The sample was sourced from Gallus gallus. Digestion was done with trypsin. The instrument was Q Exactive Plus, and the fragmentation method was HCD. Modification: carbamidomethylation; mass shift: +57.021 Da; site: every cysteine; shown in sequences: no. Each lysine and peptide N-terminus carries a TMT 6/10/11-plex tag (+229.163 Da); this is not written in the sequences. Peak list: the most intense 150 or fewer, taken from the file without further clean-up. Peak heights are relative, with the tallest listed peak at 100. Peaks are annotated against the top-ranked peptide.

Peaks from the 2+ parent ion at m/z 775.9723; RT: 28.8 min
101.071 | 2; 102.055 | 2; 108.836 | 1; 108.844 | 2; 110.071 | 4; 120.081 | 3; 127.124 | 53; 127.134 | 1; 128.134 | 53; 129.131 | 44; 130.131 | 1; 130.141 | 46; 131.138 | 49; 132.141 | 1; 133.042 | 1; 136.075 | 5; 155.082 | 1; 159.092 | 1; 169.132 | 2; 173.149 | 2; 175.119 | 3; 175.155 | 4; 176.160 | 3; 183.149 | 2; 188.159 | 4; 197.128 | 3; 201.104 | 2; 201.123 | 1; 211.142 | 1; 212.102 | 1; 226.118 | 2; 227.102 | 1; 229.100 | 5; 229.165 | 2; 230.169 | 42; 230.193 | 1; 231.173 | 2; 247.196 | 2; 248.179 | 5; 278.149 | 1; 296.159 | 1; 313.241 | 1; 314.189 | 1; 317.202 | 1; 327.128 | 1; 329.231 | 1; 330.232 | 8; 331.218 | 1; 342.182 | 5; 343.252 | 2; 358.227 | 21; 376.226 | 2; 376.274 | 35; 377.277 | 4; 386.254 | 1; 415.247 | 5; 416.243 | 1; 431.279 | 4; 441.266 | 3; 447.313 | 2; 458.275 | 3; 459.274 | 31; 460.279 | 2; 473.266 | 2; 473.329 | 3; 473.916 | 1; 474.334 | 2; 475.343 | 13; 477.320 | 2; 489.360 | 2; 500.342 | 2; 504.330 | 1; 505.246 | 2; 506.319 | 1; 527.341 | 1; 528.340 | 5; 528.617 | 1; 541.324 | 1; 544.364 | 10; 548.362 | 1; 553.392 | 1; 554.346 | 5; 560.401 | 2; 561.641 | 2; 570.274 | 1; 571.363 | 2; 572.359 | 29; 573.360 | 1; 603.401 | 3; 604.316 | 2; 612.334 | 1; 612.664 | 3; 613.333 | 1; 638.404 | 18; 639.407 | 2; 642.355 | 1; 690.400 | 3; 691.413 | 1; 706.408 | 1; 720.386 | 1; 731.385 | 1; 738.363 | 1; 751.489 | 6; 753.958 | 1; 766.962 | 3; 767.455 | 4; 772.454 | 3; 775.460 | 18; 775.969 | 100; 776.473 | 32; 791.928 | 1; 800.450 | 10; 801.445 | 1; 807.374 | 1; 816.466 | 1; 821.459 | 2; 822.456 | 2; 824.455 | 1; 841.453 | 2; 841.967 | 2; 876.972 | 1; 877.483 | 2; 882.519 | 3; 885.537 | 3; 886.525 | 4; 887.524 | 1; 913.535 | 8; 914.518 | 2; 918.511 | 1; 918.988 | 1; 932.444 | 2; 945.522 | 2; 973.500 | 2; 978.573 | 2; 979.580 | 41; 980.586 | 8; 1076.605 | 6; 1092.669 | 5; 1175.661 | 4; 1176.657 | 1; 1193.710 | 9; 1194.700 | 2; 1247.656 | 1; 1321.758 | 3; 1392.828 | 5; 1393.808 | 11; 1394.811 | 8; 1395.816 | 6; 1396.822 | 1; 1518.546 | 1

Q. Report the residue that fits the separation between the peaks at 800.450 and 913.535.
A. Observed difference: 113.085. Matching residue: leucine or isoleucine (L/I). Residue mass: 113.084.

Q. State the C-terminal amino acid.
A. Lysine, K.

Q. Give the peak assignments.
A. {"376.274": "y1 +K", "475.343": "y2 +V", "638.404": "y3 +Y", "751.489": "y4 +I", "979.580": "y6 +PM", "1092.669": "y7 +L", "1193.710": "y8 +T", "358.227": "b1 +Q", "459.274": "b2 +T", "572.359": "b3 +L", "800.450": "b5 +PM", "913.535": "b6 +I", "1076.605": "b7 +Y", "1175.661": "b8 +V", "441.266": "b2-H2O", "554.346": "b3-H2O", "330.232": "a1", "431.279": "a2", "544.364": "a3", "772.454": "a5", "885.537": "a6", "766.962": "p-H2O 2+", "767.455": "p-NH3 2+", "775.969": "p 2+", "183.149": "internal LP-CO", "201.104": "internal PM-CO", "211.142": "internal LP", "229.100": "internal PM", "342.182": "internal LPM", "505.246": "internal PMIY", "604.316": "internal PMIYV", "101.071": "imm Q", "136.075": "imm Y", "230.169": "tag ion", "127.124": "tag reporter", "127.134": "tag reporter", "128.134": "tag reporter", "129.131": "tag reporter", "130.131": "tag reporter", "130.141": "tag reporter", "131.138": "tag reporter", "132.141": "tag reporter M+1", "231.173": "tag ion M+1", "377.277": "y1 M+1", "460.279": "b2 M+1", "573.360": "b3 M+1", "639.407": "y3 M+1", "776.473": "p 2+ M+1", "980.586": "y6 M+1", "1176.657": "b8 M+1"}

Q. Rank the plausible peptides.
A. QTLPMIYVK [99%]

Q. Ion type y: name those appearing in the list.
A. y1, y2, y3, y4, y6, y7 and y8.

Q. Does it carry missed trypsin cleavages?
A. Missed sites: 0.

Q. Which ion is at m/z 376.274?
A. The signal at m/z 376.274 is annotated y1: the last residue (K), charge 1+.